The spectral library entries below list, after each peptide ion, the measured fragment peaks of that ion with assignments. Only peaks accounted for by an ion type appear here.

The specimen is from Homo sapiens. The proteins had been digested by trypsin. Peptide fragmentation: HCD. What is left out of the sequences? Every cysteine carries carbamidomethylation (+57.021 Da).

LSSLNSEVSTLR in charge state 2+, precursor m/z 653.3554
> 173.128 70 "a2"
> 175.119 34 "y1"
> 183.113 19 "b2-H2O"
> 201.123 46 "b2"
> 270.144 45 "b3-H2O"
> 288.153 8 "b3"
> 476.281 26 "y4"
> 575.349 28 "y5"
> 596.805 39 "y11++"
> 704.391 17 "y6"
> 791.421 47 "y7"
> 888.451 9 "y8-NH3"
> 905.468 100 "y8"
> 1018.544 23 "y9"
> 1105.584 41 "y10"
> 1192.596 27 "y11"
How sure: high

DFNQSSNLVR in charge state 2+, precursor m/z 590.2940
> 101.072 5 "imm(Q)"
> 120.081 25 "imm(F)"
> 175.119 28 "y1"
> 235.108 83 "a2"
> 243.109 13 "NQ internal"
> 263.103 26 "b2"
> 274.188 24 "y2"
> 377.145 11 "b3"
> 387.272 10 "y3"
> 501.315 14 "y4"
> 581.775 4 "precursor-NH3++"
> 588.346 45 "y5"
> 675.379 100 "y6"
> 785.420 4 "y7-H2O"
> 803.437 40 "y7"
> 900.453 26 "y8-NH3"
> 917.481 51 "y8"
How sure: high